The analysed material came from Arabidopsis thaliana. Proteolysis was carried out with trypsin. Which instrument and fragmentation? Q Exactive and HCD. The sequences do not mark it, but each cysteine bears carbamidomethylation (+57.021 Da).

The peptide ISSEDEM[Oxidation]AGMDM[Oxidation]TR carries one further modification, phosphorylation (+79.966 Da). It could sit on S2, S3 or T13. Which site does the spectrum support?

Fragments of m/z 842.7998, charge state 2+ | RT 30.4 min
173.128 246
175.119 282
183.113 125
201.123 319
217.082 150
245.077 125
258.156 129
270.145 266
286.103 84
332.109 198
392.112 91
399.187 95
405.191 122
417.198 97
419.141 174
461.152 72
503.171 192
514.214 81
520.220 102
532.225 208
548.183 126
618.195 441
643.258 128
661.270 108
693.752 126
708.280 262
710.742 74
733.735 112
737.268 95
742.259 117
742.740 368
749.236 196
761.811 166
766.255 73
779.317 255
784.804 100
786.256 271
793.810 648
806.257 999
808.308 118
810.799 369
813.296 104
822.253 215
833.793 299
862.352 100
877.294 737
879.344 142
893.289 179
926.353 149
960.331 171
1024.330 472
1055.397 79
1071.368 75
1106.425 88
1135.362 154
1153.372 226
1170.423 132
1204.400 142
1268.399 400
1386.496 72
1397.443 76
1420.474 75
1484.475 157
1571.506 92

The ion evidence from y6 at 806.257, y7 at 877.294 and y8 at 1024.330 matches a modified T13 and not a modification on S3. A modification at T13 accounts for y6 at 806.257, y7 at 877.294 and y8 at 1024.330, whereas one at S2 does not. With the modification at T13, the peptide reads ISSEDEM[Oxidation]AGMDM[Oxidation]T[Phospho]R.

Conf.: 0.99
Fragment matches: a2 at 173.13 | y1 at 175.12 | b2-H2O at 183.11 | b2 at 201.12 | internal-SE at 217.08 | internal-ED at 245.08 | y2-H3PO4 at 258.16 | b3-H2O at 270.15 | internal-SED at 332.11 | internal-DEM[Oxidation] at 392.11 | b4-H2O at 399.19 | y3-H3PO4 at 405.19 | b4 at 417.20 | internal-SSED at 419.14 | internal-SEDE at 461.15 | y3 at 503.17 | b5-H2O at 514.21 | y4-H3PO4 at 520.22 | b5 at 532.23 | y4 at 618.20 | b6-H2O at 643.26 | b6 at 661.27 | y12-H3PO4++ at 693.75 | y6-H3PO4 at 708.28 | y12-CH4SO++ at 710.74 | y12-H2O++ at 733.74 | y13-H3PO4++ at 737.27 | y6-CH4SO at 742.26 | y12++ at 742.74 | y5 at 749.24 | y7-H3PO4 at 779.32 | y13++ at 786.26 | p-H3PO4++ at 793.81 | y6 at 806.26 | b7 at 808.31 | p-CH4SO++ at 810.80 | y7-CH4SO at 813.30 | p-H2O++ at 833.79 | y7 at 877.29 | b8 at 879.34 | y8-H3PO4 at 926.35 | y8-CH4SO at 960.33 | y8 at 1024.33 | y9-H3PO4 at 1055.40 | y9-H2O at 1135.36 | y9 at 1153.37 | y10-H3PO4 at 1170.42 | y10-CH4SO at 1204.40 | y10 at 1268.40 | y12-H3PO4 at 1386.50 | y11 at 1397.44 | y12-CH4SO at 1420.47 | y12 at 1484.48 | y13 at 1571.51